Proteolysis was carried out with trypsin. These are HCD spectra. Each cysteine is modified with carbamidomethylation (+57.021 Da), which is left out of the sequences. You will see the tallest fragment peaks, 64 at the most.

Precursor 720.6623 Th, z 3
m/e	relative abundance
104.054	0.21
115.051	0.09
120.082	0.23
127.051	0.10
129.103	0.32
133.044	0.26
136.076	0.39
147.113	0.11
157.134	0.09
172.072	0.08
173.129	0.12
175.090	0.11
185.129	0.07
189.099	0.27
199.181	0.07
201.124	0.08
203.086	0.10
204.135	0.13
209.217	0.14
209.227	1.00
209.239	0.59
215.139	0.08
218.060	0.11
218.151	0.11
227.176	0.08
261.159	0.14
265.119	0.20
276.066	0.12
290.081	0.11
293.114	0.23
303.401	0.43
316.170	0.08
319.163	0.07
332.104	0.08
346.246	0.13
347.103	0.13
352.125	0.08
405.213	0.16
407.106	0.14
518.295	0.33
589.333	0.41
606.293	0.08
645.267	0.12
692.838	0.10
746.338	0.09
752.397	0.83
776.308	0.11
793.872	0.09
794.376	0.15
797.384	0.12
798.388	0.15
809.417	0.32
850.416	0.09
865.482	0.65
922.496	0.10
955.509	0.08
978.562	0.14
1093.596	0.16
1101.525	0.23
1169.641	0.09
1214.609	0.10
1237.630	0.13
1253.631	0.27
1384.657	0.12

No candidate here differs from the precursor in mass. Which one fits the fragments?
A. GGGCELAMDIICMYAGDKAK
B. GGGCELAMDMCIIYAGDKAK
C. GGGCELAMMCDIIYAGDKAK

(C)
The b and y ions that match come to 15 for A, 17 for B and 19 for C.

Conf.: 99%
Peak assignments: 147.113 y1, 218.151 y2, 346.246 y3, 518.295 y5, 589.333 y6, 752.397 y7, 865.482 y8, 978.562 y9, 1093.596 y10, 1253.631 y11, 1384.657 y12, 692.838 y12 2+, 793.872 y14 2+, 850.416 y15 2+, 115.051 b2, 172.072 b3, 332.104 b4, 645.267 b7, 776.308 b8, 129.103 y1-H2O, 201.124 y2-NH3, 316.170 int LAM, 347.103 int GCE, 405.213 int IYAG, 407.106 int MCD, 104.054 imm(M), 133.044 imm(C(cam)), 136.076 imm(Y), 794.376 y14 2+ isotope